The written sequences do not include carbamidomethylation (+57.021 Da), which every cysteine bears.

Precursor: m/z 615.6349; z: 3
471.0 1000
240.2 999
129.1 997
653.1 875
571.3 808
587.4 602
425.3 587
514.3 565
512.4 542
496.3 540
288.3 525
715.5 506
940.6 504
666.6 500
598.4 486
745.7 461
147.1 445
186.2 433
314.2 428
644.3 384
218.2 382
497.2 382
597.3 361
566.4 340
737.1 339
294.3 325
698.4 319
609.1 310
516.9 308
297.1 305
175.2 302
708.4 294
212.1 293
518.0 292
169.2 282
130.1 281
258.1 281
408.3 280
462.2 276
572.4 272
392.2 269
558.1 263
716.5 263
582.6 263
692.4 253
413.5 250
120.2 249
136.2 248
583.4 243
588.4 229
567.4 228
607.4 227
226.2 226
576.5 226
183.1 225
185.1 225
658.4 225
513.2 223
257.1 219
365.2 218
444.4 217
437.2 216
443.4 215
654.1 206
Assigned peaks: 471.0 -> y9²⁺, 240.2 -> b2-H2O, 653.1 -> y13-H3PO4²⁺, 587.4 -> y6, 425.3 -> b4-H2O, 514.3 -> b5, 512.4 -> y5-H2O or y10-H3PO4²⁺, 496.3 -> b5-H2O, 715.5 -> y7, 940.6 -> y9, 666.6 -> y12²⁺, 147.1 -> y1, 218.2 -> y2, 294.3 -> y6²⁺, 516.9 -> b10-H3PO4²⁺, 297.1 -> b3-H2O, 258.1 -> b2, 716.5 -> y7 13C, 588.4 -> y6 13C, 658.4 -> b12²⁺, 444.4 -> b8-H2O²⁺, 443.4 -> b4
Proposed sequence: EQGQAPIT[+79.9663]PQQGQALAK, very high
Modifications: phosphorylation on T8
Precursor mass error: -0.0 ppm
Protein: Rho-related GTP-binding protein RhoG (RHOG, P84095)
Residues whose order the peaks leave open: E1-Q2, G3-Q4, P6-T8, P9-Q10, Q13-L15

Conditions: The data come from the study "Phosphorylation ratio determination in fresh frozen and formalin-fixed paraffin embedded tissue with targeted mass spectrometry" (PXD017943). Source species: Homo sapiens. Recorded for this sample: material: fresh frozen brain tissue; clinical group: normal brain. The data come from Orbitrap Fusion Lumos. Fragment m/z values are accurate only to about 0.5.